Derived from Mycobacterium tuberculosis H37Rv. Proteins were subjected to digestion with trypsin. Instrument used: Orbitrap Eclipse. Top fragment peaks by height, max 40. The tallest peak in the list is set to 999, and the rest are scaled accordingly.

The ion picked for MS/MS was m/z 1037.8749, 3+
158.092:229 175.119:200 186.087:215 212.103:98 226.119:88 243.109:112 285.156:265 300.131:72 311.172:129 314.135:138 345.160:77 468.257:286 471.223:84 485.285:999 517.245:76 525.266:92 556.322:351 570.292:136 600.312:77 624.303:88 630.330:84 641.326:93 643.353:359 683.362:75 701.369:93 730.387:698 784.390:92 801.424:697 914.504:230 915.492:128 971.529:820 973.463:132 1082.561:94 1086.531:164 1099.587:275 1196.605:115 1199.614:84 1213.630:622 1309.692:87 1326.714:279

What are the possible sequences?
NAVDGLATC[Carbamidomethyl]ALLAATETLLNQGLASSAPNVR, 99%

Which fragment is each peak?
175.12 [y1], 485.29 [y4], 556.32 [y5], 643.35 [y6], 730.39 [y7], 801.42 [y8], 914.50 [y9], 971.53 [y10], 1099.59 [y11], 1213.63 [y12], 1326.71 [y13], 186.09 [b2], 285.16 [b3], 570.29 [b6], 641.33 [b7], 1086.53 [b11], 1199.61 [b12], 468.26 [y4-17], 784.39 [y8-17], 1082.56 [y11-17], 1196.61 [y12-17], 1309.69 [y13-17], 624.30 [b7-17], 158.09 [a2], 212.10 [internal PN], 243.11 [internal NQ], 300.13 [internal NQG], 311.17 [internal PNV], 345.16 [internal C[Carbamidomethyl]AL]